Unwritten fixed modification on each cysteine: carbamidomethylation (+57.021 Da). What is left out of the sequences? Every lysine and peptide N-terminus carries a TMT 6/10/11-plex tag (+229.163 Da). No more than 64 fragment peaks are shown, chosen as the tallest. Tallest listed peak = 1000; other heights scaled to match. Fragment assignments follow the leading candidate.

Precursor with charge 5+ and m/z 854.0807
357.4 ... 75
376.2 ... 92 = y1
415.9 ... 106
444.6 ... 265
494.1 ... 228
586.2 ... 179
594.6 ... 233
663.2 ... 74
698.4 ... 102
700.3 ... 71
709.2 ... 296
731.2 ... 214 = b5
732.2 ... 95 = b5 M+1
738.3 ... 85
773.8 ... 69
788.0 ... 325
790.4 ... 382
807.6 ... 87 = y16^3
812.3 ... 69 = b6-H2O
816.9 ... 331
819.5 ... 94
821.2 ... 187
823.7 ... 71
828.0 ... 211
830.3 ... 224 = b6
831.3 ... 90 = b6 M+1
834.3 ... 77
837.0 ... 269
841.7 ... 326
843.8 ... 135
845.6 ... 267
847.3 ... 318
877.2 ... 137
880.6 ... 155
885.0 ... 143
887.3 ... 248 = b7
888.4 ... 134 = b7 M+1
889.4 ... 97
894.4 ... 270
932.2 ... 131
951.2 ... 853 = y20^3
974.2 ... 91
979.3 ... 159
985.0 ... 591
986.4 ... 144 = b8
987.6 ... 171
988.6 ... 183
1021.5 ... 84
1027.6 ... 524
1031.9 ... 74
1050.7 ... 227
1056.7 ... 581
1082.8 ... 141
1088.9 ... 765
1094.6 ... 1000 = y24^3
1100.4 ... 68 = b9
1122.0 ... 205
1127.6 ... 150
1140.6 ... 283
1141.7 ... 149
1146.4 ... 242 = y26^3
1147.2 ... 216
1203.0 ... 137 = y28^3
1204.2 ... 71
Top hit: MVVTAVGVNSQTGIIFTLLGAGGEEEEKKDEK [99%]
Mods: only the fixed ones
Formula: C177[13C]16H321N41[15N]4O59S
Theoretical neutral mass: 4265.3640 Da
Matched intensity: 26%
Bonds covered: 9 of 31
Species: Mus musculus

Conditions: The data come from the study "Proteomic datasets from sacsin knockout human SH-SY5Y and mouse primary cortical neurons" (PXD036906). This sample is of Mus musculus origin. Proteolysis: trypsin. Fragmented by CID. Low-resolution MS/MS; allow 0.5 m/z on fragment masses.